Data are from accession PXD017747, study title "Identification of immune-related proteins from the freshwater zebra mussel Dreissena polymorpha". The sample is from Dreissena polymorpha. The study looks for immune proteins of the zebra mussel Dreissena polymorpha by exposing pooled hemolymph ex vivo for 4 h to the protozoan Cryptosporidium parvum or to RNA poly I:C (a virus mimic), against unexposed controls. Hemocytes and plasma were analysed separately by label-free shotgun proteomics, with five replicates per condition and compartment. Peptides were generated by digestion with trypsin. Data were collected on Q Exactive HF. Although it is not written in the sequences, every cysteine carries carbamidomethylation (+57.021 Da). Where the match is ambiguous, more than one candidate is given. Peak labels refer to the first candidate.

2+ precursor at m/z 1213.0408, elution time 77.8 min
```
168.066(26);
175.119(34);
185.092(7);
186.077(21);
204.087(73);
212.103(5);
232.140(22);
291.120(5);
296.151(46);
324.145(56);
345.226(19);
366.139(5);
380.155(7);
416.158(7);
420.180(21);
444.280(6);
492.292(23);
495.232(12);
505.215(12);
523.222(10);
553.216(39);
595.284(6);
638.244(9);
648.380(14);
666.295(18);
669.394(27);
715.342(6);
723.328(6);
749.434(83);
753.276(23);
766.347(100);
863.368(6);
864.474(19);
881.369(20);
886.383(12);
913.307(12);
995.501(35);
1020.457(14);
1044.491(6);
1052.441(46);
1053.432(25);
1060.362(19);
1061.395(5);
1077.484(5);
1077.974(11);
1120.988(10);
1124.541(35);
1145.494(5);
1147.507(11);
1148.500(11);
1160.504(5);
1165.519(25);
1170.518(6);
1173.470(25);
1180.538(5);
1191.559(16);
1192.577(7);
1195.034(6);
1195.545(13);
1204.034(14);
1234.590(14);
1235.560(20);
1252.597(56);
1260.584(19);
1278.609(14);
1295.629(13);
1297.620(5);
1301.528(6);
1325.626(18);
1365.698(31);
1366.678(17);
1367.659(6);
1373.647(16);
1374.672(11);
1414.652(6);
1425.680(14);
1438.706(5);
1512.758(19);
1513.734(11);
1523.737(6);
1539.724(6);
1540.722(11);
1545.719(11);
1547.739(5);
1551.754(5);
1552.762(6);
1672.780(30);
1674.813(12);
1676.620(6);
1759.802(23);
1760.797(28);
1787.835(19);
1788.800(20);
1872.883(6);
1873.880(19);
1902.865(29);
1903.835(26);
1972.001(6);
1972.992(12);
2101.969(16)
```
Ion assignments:
175.119,y1
185.092,b2
345.226,y3
492.292,y4
495.232,a6
505.215,b6-H2O
523.222,b6
638.244,b7
648.380,y6
749.434,y7
753.276,b8
864.474,y8
913.307,b9
995.501,y9
1020.457,y17 2+
1060.362,b10
1077.484,y19 2+
1120.988,y20 2+
1124.541,y10
1160.504,y21-H2O 2+
1173.470,b11
1204.034,parent-H2O 2+
1234.590,y11-H2O
1235.560,y11-NH3
1252.597,y11
1301.528,b12
1365.698,y12
1512.758,y13
1672.780,y14
1676.620,b15
1787.835,y15
1902.865,y16
Leading candidate: SPSGGHDDCFIQEMDTGVFGIR, 0.90
Modifications: only the fixed ones; Precursor mass error: +8.1 ppm; Protein: Filamin-A (DPMN_032751, A0A9D4RKE0); Organism: Dreissena polymorpha; Order taken from the database: S1-P2, G17-V18, G20-I21